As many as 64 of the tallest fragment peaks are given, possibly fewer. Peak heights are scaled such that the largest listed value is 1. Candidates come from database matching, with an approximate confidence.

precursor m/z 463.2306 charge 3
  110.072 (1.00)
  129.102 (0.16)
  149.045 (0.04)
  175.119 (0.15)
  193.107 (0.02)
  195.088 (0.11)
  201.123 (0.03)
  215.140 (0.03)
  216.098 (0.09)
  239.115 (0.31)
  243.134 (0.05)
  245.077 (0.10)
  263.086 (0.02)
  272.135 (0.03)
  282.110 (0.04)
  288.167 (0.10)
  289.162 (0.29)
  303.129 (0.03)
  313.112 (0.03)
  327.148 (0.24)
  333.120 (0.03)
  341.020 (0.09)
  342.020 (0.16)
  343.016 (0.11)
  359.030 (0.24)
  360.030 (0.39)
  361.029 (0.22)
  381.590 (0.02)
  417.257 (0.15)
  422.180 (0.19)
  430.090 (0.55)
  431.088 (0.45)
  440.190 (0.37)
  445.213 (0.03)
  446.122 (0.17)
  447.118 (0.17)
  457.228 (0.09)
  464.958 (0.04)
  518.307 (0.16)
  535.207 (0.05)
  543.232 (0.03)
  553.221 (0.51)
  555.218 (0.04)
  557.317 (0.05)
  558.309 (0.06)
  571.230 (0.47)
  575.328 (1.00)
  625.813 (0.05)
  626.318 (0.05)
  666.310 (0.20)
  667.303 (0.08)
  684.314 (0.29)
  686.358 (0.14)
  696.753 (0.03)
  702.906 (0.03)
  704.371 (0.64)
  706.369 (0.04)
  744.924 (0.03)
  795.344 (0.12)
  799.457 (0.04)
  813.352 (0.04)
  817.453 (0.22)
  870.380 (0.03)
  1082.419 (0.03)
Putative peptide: HTNSMLEGTKNR
Probability: 99%
Calculated mass: 1386.6674 Da; Error: +1.9 ppm; Explained intensity: 64%; Source protein: Tyrosine-protein phosphatase non-receptor type 14 (PTPN14, Q15678); Observed mass: 1386.670 Da; Residues the ladder does not order: N3-S4
Fragment annotation: imm. H 110.07; y1 175.12; int LE-CO 215.14; int TN 216.10; b2 239.12; int LE 243.13; y2-NH3 272.14; y5++ 288.17; y2 289.16; int TNS 303.13; int NSM 333.12; y3 417.26; b4-H2O 422.18; b4 440.19; parent-H2O+++ 457.23; y4 518.31; a5 543.23; b5-H2O 553.22; y5-H2O 557.32; b5 571.23; y5 575.33; y11++ 625.81; y11++ iso1 626.32; b6-H2O 666.31; b6 684.31; y6-H2O 686.36; y6 704.37; b7-H2O 795.34; b7 813.35; y7 817.45; b8 870.38

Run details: Organism(s): Homo sapiens. Proteolysis was carried out with trypsin. Fragmentation method: HCD.